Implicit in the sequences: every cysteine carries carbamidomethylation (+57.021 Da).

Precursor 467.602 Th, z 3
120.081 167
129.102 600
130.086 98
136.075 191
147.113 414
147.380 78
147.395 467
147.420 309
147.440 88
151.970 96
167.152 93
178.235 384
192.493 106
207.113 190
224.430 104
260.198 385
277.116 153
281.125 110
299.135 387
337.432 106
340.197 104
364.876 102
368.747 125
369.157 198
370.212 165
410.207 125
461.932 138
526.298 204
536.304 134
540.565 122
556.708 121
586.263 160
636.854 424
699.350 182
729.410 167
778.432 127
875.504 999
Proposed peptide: KPSNVPNKFEIK 0.99
PTMs: none
Theoretical neutral mass: 1399.7823 Da
Bond coverage: 6 of 11
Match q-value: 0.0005
Neutral mass: 1399.784 Da
Residues the ladder does not order: P2-V5, N7-K8, F9-E10
Peak identities:
120.081 167 "F immonium"
129.102 600 "y1-H2O"
130.086 98 "y1-NH3"
136.075 191 "unknown"
147.113 414 "y1"
147.380 78 "unknown"
147.395 467 "unknown"
147.420 309 "unknown"
147.440 88 "unknown"
151.970 96 "unknown"
167.152 93 "unknown"
178.235 384 "unknown"
192.493 106 "unknown"
207.113 190 "unknown"
224.430 104 "unknown"
260.198 385 "y2"
277.116 153 "unknown"
281.125 110 "internal PSN-H2O"
299.135 387 "internal PSN"
337.432 106 "unknown"
340.197 104 "internal PNK"
364.876 102 "unknown"
368.747 125 "unknown"
369.157 198 "unknown"
370.212 165 "unknown"
410.207 125 "b4-NH3"
461.932 138 "prec-NH3 3+"
526.298 204 "b5"
536.304 134 "y4"
540.565 122 "unknown"
556.708 121 "unknown"
586.263 160 "unknown"
636.854 424 "y11 2+"
699.350 182 "unknown"
729.410 167 "unknown"
778.432 127 "y6"
875.504 999 "y7"

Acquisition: The study's record names Spodoptera frugiperda and Trichoplusia ni. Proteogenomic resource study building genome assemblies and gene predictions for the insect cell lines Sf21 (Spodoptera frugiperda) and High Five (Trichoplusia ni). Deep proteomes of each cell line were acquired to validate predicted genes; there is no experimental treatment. Proteolysis: trypsin. The peak lists were processed by MaxQuant, which moves fragments of known charge to their 1+ m/z.